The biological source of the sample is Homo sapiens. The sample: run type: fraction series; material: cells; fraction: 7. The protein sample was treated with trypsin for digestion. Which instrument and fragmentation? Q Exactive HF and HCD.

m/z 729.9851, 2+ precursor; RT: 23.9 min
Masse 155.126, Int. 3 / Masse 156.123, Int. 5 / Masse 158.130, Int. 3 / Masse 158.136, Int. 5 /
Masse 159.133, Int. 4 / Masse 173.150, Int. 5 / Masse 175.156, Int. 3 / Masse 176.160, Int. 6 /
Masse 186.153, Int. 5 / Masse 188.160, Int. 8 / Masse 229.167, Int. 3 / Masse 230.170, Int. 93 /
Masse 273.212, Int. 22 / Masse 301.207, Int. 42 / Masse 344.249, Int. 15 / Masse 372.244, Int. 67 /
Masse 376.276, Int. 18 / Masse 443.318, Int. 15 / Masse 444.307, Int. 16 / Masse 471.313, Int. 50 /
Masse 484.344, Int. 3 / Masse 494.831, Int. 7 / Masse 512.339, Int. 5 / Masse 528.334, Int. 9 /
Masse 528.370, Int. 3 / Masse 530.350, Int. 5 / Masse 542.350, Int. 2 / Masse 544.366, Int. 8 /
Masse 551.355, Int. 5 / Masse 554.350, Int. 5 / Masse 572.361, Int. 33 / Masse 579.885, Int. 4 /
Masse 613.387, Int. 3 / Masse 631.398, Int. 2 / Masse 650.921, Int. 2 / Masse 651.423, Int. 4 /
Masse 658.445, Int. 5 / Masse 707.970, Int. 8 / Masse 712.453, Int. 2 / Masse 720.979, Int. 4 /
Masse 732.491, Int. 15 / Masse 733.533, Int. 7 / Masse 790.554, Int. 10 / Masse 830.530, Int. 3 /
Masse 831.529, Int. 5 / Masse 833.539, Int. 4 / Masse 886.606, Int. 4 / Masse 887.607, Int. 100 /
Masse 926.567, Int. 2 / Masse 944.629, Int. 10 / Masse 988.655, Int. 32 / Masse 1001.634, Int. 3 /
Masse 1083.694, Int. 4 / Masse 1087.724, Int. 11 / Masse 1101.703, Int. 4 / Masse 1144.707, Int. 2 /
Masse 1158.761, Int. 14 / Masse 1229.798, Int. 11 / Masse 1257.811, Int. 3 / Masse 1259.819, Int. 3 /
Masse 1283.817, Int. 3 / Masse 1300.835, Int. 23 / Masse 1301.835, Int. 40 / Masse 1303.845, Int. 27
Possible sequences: {"[TMT6plex]-AAVTPGK[TMT6plex]K[TMT6plex]": "near certain"}
PTMs: a TMT 6/10/11-plex tag on the N-terminus, a TMT 6/10/11-plex tag on K7 and a TMT 6/10/11-plex tag on K8; Molecular formula: C58[13C]12H122N13[15N]3O16; Mass error: +1.2 ppm; Matched intensity: 69%; Backbone bonds with an ion: 7 of 7; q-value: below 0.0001; Protein match: Nucleolin (NCL, P19338); Measured neutral mass: 1457.956 Da; Stretches of unproven order: none
Interpreted peaks:
| m/z | ion |
|---|---|
| 230.17 | cleaved tag |
| 273.21 | a1 |
| 301.21 | b1 |
| 344.25 | a2 |
| 372.24 | b2 |
| 376.28 | y1 |
| 443.32 | a3 |
| 444.31 | y4(2+) |
| 471.31 | b3 |
| 494.83 | y5(2+) |
| 512.34 | int. PGK[TMT6plex] |
| 542.35 | b7(2+) |
| 544.37 | y6(2+) |
| 554.35 | b4-H2O |
| 572.36 | b4 |
| 579.89 | y7(2+) |
| 613.39 | int. TPGK[TMT6plex] |
| 720.98 | prec-H2O(2+) |
| 733.53 | y2 |
| 790.55 | y3 |
| 887.61 | y4 |
| 988.66 | y5 |
| 1083.69 | b7 |
| 1087.72 | y6 |
| 1158.76 | y7 |